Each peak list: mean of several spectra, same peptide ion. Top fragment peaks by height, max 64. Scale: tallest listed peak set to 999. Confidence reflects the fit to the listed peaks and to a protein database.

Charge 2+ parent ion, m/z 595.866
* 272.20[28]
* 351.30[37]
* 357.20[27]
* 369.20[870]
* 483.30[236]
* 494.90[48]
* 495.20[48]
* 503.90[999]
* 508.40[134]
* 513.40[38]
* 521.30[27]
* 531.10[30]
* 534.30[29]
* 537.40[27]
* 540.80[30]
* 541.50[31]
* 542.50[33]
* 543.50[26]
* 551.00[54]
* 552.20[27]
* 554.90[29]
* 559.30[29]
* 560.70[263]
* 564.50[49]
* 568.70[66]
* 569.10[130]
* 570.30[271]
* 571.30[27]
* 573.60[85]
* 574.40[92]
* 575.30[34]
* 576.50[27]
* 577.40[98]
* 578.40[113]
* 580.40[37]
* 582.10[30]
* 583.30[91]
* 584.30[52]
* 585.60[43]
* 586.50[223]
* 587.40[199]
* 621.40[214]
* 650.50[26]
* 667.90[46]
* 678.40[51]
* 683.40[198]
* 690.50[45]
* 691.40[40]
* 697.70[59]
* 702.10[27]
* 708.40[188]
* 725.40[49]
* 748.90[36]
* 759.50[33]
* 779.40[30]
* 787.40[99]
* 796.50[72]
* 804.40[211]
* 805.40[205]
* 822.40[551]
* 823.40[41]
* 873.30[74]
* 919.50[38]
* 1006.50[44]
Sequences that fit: {"ALPLLLSNPPR": "99%"}
Mods: none; Chemical formula: C55H95N15O14; Monoisotopic mass: 1189.7183 Da; Bond coverage: 7 of 10; Protein match: ATP-dependent RNA helicase dbp5 (dbp5, Q09747); Species: Schizosaccharomyces pombe; Residues whose order the peaks leave open: A1-L2, P3-L4, P10-R11
Explained peaks:
272.20: y2+ +PR
369.20: y3+ +P
483.30: y4+ +N
570.30: y5+ +S
683.40: y6+ +L
796.50: y7+ +L
503.90: y9++ +PL
508.40: b5+
621.40: b6+ +L
708.40: b7+ +S
822.40: b8+ +N
919.50: b9+ +P
351.30: y3-H2O+
779.40: y7-NH3+
690.50: b7-H2O+
804.40: b8-H2O+
571.30: y5+ iso1
823.40: b8+ iso1

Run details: Origin (species): Schizosaccharomyces pombe. For these spectra the fragmentation method was CID. Fragments were measured at unit resolution, so match them within 0.5 m/z.